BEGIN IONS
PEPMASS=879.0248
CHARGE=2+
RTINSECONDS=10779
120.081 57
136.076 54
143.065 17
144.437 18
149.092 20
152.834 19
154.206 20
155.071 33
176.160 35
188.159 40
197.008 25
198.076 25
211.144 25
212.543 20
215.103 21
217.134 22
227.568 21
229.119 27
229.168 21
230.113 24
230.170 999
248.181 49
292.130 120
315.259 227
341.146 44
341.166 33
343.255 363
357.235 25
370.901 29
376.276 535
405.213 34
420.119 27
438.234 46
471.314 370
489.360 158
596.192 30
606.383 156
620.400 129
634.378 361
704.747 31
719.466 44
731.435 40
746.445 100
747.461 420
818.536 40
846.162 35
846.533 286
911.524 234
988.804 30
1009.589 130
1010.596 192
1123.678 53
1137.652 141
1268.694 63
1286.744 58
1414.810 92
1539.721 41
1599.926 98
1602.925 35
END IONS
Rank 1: [TMT6plex]-IQYLVYQMLK[TMT6plex]
Probability: 99%
Modifications: a TMT 6/10/11-plex tag on the N-terminus and a TMT 6/10/11-plex tag on K10
Calculated mass: 1756.0363 Da
Precursor error: -0.7 ppm
Share of listed intensity explained: 82%
Neutral mass: 1756.035 Da
Stretches of unproven order: none
Assignments:
- 376.276: y1
- 489.360: y2
- 620.400: y3
- 911.524: y5
- 1010.596: y6
- 1123.678: y7
- 1286.744: y8
- 1414.810: y9
- 343.255: b1
- 471.314: b2
- 634.378: b3
- 747.461: b4
- 846.533: b5
- 1009.589: b6
- 1137.652: b7
- 1268.694: b8
- 731.435: y4-NH3
- 315.259: a1
- 606.383: a3
- 719.466: a4
- 818.536: a5
- 292.130: int(QY)
- 405.213: int(QYL)
- 136.076: imm Y
- 230.170: whole tag

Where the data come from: The sample was obtained from Homo sapiens. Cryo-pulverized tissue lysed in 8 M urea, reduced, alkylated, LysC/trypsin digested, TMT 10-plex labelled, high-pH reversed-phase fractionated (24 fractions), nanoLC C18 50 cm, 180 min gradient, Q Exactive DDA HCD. Digestion enzyme: trypsin. The fragmentation method was HCD, and the measurements were made on Q Exactive.